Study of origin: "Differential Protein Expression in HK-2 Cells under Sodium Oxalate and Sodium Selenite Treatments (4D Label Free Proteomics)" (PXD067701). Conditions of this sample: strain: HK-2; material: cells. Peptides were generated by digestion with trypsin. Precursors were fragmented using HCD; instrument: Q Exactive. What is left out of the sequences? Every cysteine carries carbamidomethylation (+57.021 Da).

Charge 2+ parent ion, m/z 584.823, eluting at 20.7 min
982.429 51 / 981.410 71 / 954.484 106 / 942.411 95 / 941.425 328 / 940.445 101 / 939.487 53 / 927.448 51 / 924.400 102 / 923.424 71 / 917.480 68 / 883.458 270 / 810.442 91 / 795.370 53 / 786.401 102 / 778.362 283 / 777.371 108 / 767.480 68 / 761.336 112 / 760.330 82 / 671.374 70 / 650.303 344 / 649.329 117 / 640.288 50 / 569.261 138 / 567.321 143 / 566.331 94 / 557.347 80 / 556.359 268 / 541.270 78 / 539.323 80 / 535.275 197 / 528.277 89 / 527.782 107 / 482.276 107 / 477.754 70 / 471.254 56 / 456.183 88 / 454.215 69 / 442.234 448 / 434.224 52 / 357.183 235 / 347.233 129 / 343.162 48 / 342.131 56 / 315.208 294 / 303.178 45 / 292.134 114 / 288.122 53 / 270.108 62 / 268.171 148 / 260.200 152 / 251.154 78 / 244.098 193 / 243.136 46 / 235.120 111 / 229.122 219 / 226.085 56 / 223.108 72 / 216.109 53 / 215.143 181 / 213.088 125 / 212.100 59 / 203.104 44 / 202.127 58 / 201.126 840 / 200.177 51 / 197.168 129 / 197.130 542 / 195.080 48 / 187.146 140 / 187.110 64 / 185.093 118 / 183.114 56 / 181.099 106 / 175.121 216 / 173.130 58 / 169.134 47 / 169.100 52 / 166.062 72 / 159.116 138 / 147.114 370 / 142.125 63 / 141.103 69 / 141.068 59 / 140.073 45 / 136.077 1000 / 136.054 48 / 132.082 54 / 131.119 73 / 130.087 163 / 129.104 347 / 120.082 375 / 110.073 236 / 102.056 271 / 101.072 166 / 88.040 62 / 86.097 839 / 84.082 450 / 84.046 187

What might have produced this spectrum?
LTAPDENIPAK
How sure: high

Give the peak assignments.
imm E-H2O = 84.05, imm K-NH3 = 84.08, imm L/I = 86.10, imm D = 88.04, imm E = 102.06, y1-H2O = 129.10, y1-NH3 = 130.09, y1 = 147.11, a2 = 187.15, b2-H2O = 197.13, y2-NH3 = 201.13, y2-NH3 13C = 202.13, b2 = 215.14, b3-H2O = 268.17, y3 = 315.21, PDE internal = 342.13, ENI internal = 357.18, y8^2+ = 442.23, y9^2+ = 477.75, y10^2+ = 528.28, PDENI internal = 569.26, y6 = 671.37, y7 = 786.40, y8 = 883.46, y9 = 954.48

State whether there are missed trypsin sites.
No site was missed.

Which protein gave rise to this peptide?
DNA topoisomerase 1 (TOP1, P11387), residues 605 to 615.

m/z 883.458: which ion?
The signal at m/z 883.458 corresponds to y8, namely the last 8 residues (PDENIPAK), charge 1+.